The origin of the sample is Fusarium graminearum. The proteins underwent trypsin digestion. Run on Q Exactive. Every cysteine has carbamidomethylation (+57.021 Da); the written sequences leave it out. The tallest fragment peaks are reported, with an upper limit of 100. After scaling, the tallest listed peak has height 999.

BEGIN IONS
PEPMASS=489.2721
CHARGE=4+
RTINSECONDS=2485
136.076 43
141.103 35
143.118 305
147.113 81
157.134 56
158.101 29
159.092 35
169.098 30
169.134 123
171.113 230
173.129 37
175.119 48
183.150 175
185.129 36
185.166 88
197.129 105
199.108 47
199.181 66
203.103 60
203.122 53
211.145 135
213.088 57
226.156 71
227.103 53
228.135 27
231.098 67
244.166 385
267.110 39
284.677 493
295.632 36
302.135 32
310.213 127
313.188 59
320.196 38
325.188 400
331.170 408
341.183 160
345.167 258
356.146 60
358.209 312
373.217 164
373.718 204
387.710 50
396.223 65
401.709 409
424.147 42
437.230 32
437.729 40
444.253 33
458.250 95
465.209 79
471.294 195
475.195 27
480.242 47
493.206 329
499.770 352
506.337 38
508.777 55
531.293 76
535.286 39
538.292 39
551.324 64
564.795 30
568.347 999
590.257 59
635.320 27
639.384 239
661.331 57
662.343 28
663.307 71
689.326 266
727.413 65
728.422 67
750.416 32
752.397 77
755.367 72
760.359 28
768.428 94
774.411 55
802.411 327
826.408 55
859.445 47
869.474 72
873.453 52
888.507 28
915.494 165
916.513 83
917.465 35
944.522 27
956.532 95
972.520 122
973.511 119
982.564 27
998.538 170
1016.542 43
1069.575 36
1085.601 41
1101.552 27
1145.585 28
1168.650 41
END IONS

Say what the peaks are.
{"147.113": "y(1)+ +K", "244.166": "y(2)+ +P", "358.209": "y(3)+ +N", "471.294": "y(4)+ +I", "568.347": "y(5)+ +P", "284.677": "y(5)++", "639.384": "y(6)+ +A", "320.196": "y(6)++", "768.428": "y(7)+ +E", "869.474": "y(8)+ +T", "982.564": "y(9)+ +L", "171.113": "b(2)+ +VA", "663.307": "b(6)+", "760.359": "b(7)+ +P", "972.520": "b(9)+ +VL", "1085.601": "b(10)+ +L", "226.156": "y(2)-H2O+", "341.183": "y(3)-NH3+", "551.324": "y(5)-NH3+", "750.416": "y(7)-H2O+", "1168.650": "b(11)-H2O+", "143.118": "a(2)+", "635.320": "a(6)+", "944.522": "a(9)+", "302.135": "internal TEA", "310.213": "internal PVL", "325.188": "internal PIN", "356.146": "internal PEE", "396.223": "internal APIN", "493.206": "internal PEEH", "590.257": "internal PEEHP", "689.326": "internal PEEHPV"}

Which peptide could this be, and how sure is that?
VAPEEHPVLLTEAPINPK
P(correct): 0.99
Alternatives: none

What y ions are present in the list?
y1, y2, y3, y4, y5, y6, y7, y8 and y9.

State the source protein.
Uncharacterized protein (FUG_LOCUS421443, A0A2H3HM62, Gibberella zeae), residues 96 to 113.